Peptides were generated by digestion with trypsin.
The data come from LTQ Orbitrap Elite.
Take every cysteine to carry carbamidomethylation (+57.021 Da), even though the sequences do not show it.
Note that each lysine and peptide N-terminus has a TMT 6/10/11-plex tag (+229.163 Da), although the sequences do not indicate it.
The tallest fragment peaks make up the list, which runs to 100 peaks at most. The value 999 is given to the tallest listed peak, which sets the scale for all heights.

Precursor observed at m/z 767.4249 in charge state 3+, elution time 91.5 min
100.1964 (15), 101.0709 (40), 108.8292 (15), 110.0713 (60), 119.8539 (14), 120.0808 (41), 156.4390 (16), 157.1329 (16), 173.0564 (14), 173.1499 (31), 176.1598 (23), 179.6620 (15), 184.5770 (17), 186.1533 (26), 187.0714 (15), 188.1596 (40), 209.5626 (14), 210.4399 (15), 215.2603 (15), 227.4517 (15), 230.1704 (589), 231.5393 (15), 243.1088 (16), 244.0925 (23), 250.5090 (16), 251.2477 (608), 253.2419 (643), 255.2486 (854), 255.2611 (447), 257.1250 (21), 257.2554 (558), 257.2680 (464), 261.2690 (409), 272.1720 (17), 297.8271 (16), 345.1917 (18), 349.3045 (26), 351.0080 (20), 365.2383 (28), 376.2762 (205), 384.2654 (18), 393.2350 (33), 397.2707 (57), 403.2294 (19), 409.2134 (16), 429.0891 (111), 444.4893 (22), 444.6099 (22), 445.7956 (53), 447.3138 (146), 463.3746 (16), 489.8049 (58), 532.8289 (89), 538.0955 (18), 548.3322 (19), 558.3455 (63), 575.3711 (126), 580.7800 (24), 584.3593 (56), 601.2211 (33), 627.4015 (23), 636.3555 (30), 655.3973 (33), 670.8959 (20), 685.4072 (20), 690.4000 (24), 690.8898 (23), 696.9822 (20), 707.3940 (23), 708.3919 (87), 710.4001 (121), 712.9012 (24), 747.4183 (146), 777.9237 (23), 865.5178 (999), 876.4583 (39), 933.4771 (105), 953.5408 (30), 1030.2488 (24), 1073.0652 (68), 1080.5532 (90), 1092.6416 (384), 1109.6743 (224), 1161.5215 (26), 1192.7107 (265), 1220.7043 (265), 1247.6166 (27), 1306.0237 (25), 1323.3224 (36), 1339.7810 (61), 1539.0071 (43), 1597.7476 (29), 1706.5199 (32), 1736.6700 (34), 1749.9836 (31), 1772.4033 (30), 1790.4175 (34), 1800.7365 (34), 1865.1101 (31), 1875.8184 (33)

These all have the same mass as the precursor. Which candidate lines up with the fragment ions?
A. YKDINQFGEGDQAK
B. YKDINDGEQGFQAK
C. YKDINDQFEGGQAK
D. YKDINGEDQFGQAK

Candidate A. A count of matched b and y ions gives 14 for A, 7 for B, 7 for C and 7 for D.

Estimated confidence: very high, 99%
Identified fragments: 101.07 [imm. Q], 120.08 [imm. F], 230.17 [cleaved tag], 244.09 [internal GEG], 365.24 [a1], 376.28 [y1], 393.24 [b1], 447.31 [y2], 489.80 [b4²⁺], 558.35 [y3-NH3], 575.37 [y3], 690.40 [y4], 712.90 [b8²⁺], 747.42 [y5], 865.52 [b3], 876.46 [y6], 933.48 [y7], 1080.55 [y8], 1092.64 [b5], 1192.71 [a6], 1220.70 [b6]